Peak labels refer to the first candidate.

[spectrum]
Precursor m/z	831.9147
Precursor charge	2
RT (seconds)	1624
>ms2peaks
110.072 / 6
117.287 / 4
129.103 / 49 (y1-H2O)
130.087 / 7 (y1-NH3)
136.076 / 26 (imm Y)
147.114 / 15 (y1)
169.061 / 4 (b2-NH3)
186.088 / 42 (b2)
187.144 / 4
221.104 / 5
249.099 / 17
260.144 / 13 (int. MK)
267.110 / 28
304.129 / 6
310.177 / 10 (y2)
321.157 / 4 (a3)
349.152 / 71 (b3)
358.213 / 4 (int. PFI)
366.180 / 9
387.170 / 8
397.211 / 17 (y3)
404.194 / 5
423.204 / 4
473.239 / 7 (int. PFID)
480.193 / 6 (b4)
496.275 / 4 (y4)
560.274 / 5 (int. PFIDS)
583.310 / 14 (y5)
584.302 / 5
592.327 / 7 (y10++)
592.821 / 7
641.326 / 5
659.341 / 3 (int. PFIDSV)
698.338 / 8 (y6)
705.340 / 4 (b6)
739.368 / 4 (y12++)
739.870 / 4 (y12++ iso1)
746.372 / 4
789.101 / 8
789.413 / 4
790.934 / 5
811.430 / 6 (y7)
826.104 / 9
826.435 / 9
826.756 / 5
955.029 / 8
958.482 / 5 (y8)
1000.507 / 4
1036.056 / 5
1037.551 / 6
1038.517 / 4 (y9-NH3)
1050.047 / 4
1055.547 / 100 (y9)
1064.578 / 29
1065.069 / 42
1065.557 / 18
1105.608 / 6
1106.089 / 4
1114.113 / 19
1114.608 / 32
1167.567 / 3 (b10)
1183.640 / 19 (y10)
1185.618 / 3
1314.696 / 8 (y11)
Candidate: ANYMKPFIDSVSYK - 0.99
Mods: none
Molecular formula: C77H115N17O22S
Calculated monoisotopic mass: 1661.8123 Da
Bond coverage: 12 of 13
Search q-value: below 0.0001
Protein: Family 1 extracellular solute-binding protein (DEACI_1562, A0A8S0W7L6)
Taxon: Acididesulfobacillus acetoxydans
Measured neutral mass: 1661.815 Da

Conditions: The sample is from Acididesulfobacillus acetoxydans. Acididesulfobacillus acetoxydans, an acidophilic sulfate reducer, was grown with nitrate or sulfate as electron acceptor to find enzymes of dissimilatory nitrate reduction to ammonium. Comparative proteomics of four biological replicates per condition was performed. Recorded for this sample: strain: DSM 29876; material: cells; medium: anoxic basal medium with glycerol and yeast extract; time: mid-exponential phase; treatment: nitrate as electron acceptor (20 mM nitrate). Proteolysis was carried out with trypsin. Fragment spectra were generated by HCD and measured on Orbitrap Exploris 480.